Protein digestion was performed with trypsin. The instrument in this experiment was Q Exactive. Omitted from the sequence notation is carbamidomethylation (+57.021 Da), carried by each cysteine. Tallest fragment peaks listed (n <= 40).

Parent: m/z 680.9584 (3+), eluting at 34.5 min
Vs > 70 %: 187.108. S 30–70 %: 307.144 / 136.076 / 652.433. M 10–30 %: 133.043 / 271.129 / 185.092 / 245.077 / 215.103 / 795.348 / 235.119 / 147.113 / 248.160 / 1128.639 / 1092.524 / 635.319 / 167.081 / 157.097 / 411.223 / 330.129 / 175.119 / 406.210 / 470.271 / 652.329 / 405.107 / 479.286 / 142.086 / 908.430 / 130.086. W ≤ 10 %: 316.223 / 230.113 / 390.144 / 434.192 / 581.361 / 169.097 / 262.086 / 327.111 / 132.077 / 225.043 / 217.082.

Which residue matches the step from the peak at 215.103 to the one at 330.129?
The gap comes to 115.026. The residue that fits is aspartate (D), residue mass 115.027.

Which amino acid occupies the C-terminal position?
That is lysine (K).

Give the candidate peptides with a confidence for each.
DVDECTTQPSICGTAVCK [99%]

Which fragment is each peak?
y1-17 (130.086) | imm C(cam) (133.043) | y1 (147.113) | a2 (187.108) | b2 (215.103) | internal GTA (230.113) | y2 (307.144) | b3 (330.129) | internal CGTA (390.144) | internal DEC (405.107) | y3 (406.210) | y6 (635.319) | y7 (795.348) | y8 (908.430) | y10 (1092.524)

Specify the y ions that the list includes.
y1, y2, y3, y6, y7, y8 and y10.

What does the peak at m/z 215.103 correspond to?
The signal at m/z 215.103 is annotated b2: the first 2 residues (DV), charge 1+.

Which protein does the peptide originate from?
Vitamin K-dependent protein S (PROS1, A0A3Q2HAN3), residues 438 to 455.

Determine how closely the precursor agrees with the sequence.
With a calculated m/z of 680.9606, the error comes to -3.2 ppm.